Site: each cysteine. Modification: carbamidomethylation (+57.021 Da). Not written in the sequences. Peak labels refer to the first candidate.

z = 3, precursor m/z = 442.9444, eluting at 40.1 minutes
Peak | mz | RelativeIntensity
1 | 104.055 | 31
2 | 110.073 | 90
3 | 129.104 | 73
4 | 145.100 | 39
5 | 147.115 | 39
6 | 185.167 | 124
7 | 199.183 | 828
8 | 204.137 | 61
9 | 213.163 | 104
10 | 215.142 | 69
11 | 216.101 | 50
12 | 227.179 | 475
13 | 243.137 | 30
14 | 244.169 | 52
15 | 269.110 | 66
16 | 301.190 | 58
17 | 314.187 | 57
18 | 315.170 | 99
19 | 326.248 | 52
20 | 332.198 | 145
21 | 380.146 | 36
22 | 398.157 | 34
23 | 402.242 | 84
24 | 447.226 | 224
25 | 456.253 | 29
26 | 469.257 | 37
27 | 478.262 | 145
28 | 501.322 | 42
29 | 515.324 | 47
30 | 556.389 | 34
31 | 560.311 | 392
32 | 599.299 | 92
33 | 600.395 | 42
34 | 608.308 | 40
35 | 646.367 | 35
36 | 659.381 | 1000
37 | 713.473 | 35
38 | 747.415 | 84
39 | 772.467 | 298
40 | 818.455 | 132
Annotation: 147.115 = y1+ | 216.101 = b2+ | 315.170 = b3+ | 556.389 = y5+
Top hit: TNVIIETPALKK
Assignment confidence: 90%
Mods: none | Monoisotopic mass: 1325.7919 Da | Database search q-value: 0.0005 | Residues the ladder does not order: T1-N2, I4-T7, P8-K11

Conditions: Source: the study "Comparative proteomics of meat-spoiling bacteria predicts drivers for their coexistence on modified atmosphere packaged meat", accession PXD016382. Conditions of this sample: material: bacterial cells; medium: meat simulation medium; time: exponential growth phase. The protease here was trypsin. Instrument: Q Exactive HF-X; fragmentation: HCD.